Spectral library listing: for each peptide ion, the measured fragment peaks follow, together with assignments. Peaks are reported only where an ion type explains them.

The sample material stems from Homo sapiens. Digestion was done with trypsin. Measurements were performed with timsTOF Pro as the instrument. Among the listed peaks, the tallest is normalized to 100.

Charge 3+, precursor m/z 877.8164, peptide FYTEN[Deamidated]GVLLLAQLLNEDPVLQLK
311.1389 | 10 = b2
371.2349 | 12 = y3-NH3
388.2556 | 11 = y3
394.1784 | 12 = b3-H2O
411.2957 | 9 = int LLLA
412.1920 | 12 = b3
501.3392 | 31 = y4
523.2154 | 15 = b4-H2O
576.3131 | 10 = y10-NH3++
641.3759 | 11 = y11++
697.4575 | 100 = y6
812.3485 | 16 = b7
812.4905 | 73 = y7
923.5177 | 9 = y8-H2O
925.4387 | 30 = b8
941.5351 | 30 = y8
1020.4933 | 12 = b9-H2O
1038.5151 | 34 = b9
1038.5507 | 11 = y9-NH3
1055.5695 | 80 = y9
1133.5748 | 12 = b10-H2O
1151.6208 | 13 = b10
1168.6543 | 45 = y10
1205.6205 | 12 = b11-NH3
1281.7490 | 16 = y11
Match confidence: 0.95

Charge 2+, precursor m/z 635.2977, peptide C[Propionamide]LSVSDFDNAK
260.1431 | 26 = a2
288.1363 | 6 = b2
357.1596 | 13 = b3-H2O
375.1703 | 15 = b3
447.2249 | 20 = y4
594.2866 | 14 = y5
692.2956 | 8 = y6-NH3
709.3154 | 14 = y6
796.3501 | 54 = y7
895.4208 | 19 = y8
964.4203 | 7 = y9-H2O
982.4450 | 100 = y9
1095.5352 | 10 = y10
Match confidence: 0.99